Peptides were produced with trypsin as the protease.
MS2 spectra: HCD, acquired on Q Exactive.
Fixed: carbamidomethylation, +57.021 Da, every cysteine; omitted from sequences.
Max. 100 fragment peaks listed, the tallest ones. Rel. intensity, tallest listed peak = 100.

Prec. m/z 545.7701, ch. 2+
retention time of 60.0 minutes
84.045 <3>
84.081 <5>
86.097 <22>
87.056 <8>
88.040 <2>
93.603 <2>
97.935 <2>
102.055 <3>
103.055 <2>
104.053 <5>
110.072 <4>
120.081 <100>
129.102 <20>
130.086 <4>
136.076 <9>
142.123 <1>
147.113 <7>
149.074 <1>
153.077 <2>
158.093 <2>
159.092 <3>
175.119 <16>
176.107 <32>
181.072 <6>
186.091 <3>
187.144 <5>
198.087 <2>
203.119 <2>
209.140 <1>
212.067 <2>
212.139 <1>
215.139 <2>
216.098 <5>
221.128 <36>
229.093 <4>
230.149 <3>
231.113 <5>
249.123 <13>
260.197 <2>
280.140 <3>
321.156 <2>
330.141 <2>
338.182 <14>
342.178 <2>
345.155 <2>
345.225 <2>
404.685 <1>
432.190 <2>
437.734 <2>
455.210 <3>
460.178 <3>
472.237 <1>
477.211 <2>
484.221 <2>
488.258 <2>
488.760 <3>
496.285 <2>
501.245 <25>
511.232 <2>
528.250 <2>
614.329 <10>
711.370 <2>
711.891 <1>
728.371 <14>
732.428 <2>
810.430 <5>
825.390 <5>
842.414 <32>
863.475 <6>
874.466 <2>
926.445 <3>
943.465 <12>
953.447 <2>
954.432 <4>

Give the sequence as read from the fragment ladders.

Neutral mass 1089.526 Da (precursor m/z 545.7701, 2+).

y ions: C-terminus first, starting mass water plus a proton (19.018):
y1 175.119: +156.101 = R
y2 338.182: +163.063 = Y
y3 501.245: +163.063 = Y
y4 614.329: +113.084 = L/I
y5 728.371: +114.042 = N
y6 842.414: +114.043 = N
y7 943.465: +101.051 = T
What is left from the last y ion to MH+: 147.07 = F

b fragments, read from the N-terminus, starting with one proton (1.007):
b2 249.123: +248.116 = possibly F + T (order not shown)
b4 477.211: +228.088 = possibly M + P, or N + N (order not shown)

FTNNLYYR, calculated mass 1089.524 Da, is the peptide that was matched. Note that the steps do not separate L from I.

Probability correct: 99%
Peak assignments: y1 +R (175.119), y2 +Y (338.182), y3 +Y (501.245), y4 +L (614.329), y5 +N (728.371), y6 +N (842.414), y7 +T (943.465), y7^2+ (472.237), b2 +FT (249.123), b4 +NN (477.211), y1-NH3 (158.093), y2-NH3 (321.156), y3-NH3 (484.221), y6-NH3 (825.390), y7-NH3 (926.445), b2-H2O (231.113), b3-H2O (345.155), b4-NH3 (460.178), a2 (221.128), int(TN-H2O) (198.087), int(TN) (216.098), int(NN) (229.093), int(TNN) (330.141), int(NNL) (342.178), immonium L/I (86.097), immonium N (87.056), immonium F (120.081), immonium Y (136.076)